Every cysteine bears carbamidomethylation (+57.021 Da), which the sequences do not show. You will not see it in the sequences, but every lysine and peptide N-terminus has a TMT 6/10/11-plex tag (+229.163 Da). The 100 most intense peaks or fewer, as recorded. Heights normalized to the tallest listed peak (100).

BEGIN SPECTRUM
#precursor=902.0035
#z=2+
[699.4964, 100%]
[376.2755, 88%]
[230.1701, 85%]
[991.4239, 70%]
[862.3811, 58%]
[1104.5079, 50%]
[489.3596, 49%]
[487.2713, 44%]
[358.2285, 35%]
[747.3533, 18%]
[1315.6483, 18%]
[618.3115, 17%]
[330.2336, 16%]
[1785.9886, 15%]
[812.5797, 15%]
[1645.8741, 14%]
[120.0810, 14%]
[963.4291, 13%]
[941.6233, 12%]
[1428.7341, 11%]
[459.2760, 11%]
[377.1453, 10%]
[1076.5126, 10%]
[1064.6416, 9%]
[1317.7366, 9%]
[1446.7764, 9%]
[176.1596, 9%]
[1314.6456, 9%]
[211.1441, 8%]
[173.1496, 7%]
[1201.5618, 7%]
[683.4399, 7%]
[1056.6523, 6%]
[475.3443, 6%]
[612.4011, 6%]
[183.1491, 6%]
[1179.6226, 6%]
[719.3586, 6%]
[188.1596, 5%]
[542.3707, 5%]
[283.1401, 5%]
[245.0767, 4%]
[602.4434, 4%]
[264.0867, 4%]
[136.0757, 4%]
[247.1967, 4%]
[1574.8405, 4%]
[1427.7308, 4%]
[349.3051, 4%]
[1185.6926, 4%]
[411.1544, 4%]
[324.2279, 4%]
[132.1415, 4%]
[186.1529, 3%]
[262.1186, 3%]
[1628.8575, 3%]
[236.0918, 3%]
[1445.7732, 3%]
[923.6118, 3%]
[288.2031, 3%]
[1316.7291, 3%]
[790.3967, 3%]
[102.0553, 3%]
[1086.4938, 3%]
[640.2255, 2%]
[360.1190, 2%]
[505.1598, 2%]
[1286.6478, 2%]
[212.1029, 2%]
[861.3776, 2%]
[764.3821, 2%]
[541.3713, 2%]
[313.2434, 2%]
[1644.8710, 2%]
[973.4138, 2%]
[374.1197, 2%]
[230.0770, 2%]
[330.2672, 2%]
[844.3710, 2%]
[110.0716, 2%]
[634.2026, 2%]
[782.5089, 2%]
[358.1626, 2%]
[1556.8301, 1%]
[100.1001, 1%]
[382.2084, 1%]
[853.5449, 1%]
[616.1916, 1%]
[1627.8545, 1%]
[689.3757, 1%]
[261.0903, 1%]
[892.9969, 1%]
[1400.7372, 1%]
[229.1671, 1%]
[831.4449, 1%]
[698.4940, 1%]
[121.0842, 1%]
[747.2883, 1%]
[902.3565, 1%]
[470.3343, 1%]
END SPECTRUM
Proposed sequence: QEMEDELPIIK, 99%
PTMs: only the fixed ones
Calculated mass: 1801.9901 Da
Share of listed intensity explained: 75%
Bond coverage: 10 of 10
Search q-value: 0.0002
Fragment ions:
  102.0553 imm E
  183.1491 internal LP-CO
  211.1441 internal LP
  230.1701 intact tag
  245.0767 internal ED
  261.0903 internal EM
  324.2279 internal LPI
  330.2336 a1
  358.1626 internal DEL
  358.2285 b1
  374.1197 internal EDE
  376.2755 y1
  459.2760 a2
  487.2713 b2
  489.3596 y2
  505.1598 internal EMED
  602.4434 y3
  618.3115 b3
  699.4964 y4
  719.3586 a4
  747.3533 b4
  812.5797 y5
  844.3710 b5-H2O
  862.3811 b5
  892.9969 precursor-H2O++
  923.6118 y6-H2O
  941.6233 y6
  963.4291 a6
  973.4138 b6-H2O
  991.4239 b6
  1056.6523 y7
  1076.5126 a7
  1086.4938 b7-H2O
  1104.5079 b7
  1185.6926 y8
  1201.5618 b8
  1286.6478 a9
  1314.6456 b9
  1316.7291 y9
  1427.7308 b10
  1445.7732 y10

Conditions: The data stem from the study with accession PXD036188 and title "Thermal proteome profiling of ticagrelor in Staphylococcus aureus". The sample comes from Staphylococcus aureus. The sample: tmt mix: ticagrelor doses and temperatures (2D thermal proteome profiling). Proteolysis was carried out with trypsin. For these measurements the instrument was Q Exactive.